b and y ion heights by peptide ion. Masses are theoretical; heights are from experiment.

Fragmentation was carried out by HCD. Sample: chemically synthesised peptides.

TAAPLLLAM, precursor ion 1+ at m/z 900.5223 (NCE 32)
150.058,4% [y1]
173.092,19% [b2]
221.095,18% [y2]
244.129,34% [b3]
334.180,5% [y3]
341.182,40% [b4]
447.264,8% [y4]
454.266,83% [b5]
567.350,100% [b6]
657.400,39% [y6]
680.434,37% [b7]
728.438,6% [y7]
751.471,9% [b8]

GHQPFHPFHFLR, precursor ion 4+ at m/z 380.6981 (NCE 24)
175.119,11% [y1]
195.088,36% [b2]
218.139,20% [y3²⁺]
272.822,7% [y6³⁺]
286.669,15% [y4²⁺]
288.203,22% [y2]
318.508,6% [y7³⁺]
323.146,23% [b3]
352.667,26% [b6²⁺]
360.203,12% [y5²⁺]
362.507,19% [b9³⁺]
399.882,19% [y9³⁺]
408.729,100% [y6²⁺]
420.199,5% [b4]
435.271,43% [y3]
474.727,9% [b8²⁺]
477.259,18% [y7²⁺]
488.255,7% [y11³⁺]
543.257,14% [b9²⁺]
567.267,14% [b5]
572.330,20% [y4]
599.319,4% [y9²⁺]
704.326,4% [b6]
719.399,9% [y5]
816.452,5% [y6]

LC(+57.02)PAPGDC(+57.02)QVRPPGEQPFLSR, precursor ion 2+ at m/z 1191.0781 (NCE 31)
175.119,6% [y1]
262.151,1% [y2]
274.122,10% [b2]
442.212,3% [b4]
619.356,4% [y5]
691.881,2% [y12²⁺]
747.415,11% [y6]
755.910,2% [y13²⁺]
835.925,100% [y14²⁺]
893.439,1% [y15²⁺]
933.479,2% [y8]
970.476,9% [y17²⁺]
1054.521,24% [y19²⁺]
1098.471,1% [b10]
1127.584,29% [y10]
1134.536,4% [y20²⁺]
1254.572,11% [b11]
1634.741,9% [b15]
1762.800,2% [b16]

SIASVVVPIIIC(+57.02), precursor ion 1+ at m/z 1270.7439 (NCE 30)
179.048,27% [y1]
201.123,9% [b2]
272.160,11% [b3]
292.133,41% [y2]
405.217,21% [y3]
458.261,40% [b5]
557.329,62% [b6]
615.353,100% [y5]
656.398,14% [b7]

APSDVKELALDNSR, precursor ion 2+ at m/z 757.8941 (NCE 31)
169.097,17% [b2]
175.119,19% [y1]
256.129,15% [b3]
371.156,47% [b4]
376.194,60% [y3]
470.225,45% [b5]
491.221,15% [y4]
523.285,14% [y9²⁺]
572.820,22% [y10²⁺]
598.320,20% [b6]
604.305,25% [y5]
630.333,64% [y11²⁺]
673.849,69% [y12²⁺]
675.342,62% [y6]
722.376,75% [y13²⁺]
727.362,20% [b7]
788.426,67% [y7]
840.446,13% [b8]
917.469,98% [y8]
1045.564,100% [y9]
1139.594,14% [b11]
1144.632,32% [y10]
1259.659,47% [y11]
1346.691,62% [y12]

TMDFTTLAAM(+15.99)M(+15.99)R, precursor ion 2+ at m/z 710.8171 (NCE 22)
175.119,6% [y1]
233.095,21% [b2]
322.154,6% [y2]
348.122,35% [b3]
469.190,27% [y3]
495.191,14% [b4]
540.227,71% [y4]
594.773,7% [y10²⁺]
596.238,14% [b5]
611.264,100% [y5]
660.293,3% [y11²⁺]
697.286,12% [b6]
724.348,51% [y6]
810.370,14% [b7]
825.396,59% [y7]
881.407,12% [b8]
926.443,47% [y8]
952.444,8% [b9]
1073.512,20% [y9]
1099.480,3% [b10]
1188.539,39% [y10]

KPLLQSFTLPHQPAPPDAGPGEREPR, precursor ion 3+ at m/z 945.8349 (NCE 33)
175.119,17% [y1]
226.155,18% [b2]
272.172,100% [y2]
279.161,3% [y4²⁺]
339.239,29% [b3]
401.214,6% [y3]
449.230,3% [y8²⁺]
452.323,23% [b4]
484.749,75% [y9²⁺]
542.263,3% [y10²⁺]
557.315,11% [y4]
580.382,10% [b5]
590.789,3% [y11²⁺]
631.866,5% [b11²⁺]
639.315,25% [y12²⁺]
667.414,5% [b6]
674.834,3% [y13²⁺]
695.896,10% [b12²⁺]
723.360,37% [y14²⁺]
779.941,7% [b14²⁺]
787.390,8% [y15²⁺]
814.482,6% [b7]
855.919,4% [y16²⁺]
897.454,8% [y8]
904.445,38% [y17²⁺]
915.530,6% [b8]
960.987,9% [y18²⁺]
968.491,50% [y9]
1028.614,21% [b9]
1083.518,4% [y10]
1085.045,9% [y20²⁺]
1128.561,22% [y21²⁺]
1180.571,4% [y11]
1192.591,16% [y22²⁺]
1249.133,11% [y23²⁺]
1277.623,9% [y12]
1305.675,7% [y24²⁺]
1354.201,5% [y25²⁺]
1390.784,6% [b12]
1445.713,13% [y14]

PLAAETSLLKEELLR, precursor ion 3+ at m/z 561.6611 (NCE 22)
175.119,2% [y1]
211.144,29% [b2]
282.181,7% [b3]
353.218,2% [b4]
394.237,2% [y6²⁺]
450.779,1% [y7²⁺]
482.261,2% [b5]
530.330,2% [y4]
577.327,5% [b11²⁺]
601.361,6% [y10²⁺]
659.372,6% [y5]
665.882,6% [y11²⁺]
670.341,1% [b7]
701.401,14% [y12²⁺]
736.920,100% [y13²⁺]
783.425,2% [b8]
787.467,3% [y6]
793.462,21% [y14²⁺]
896.509,1% [b9]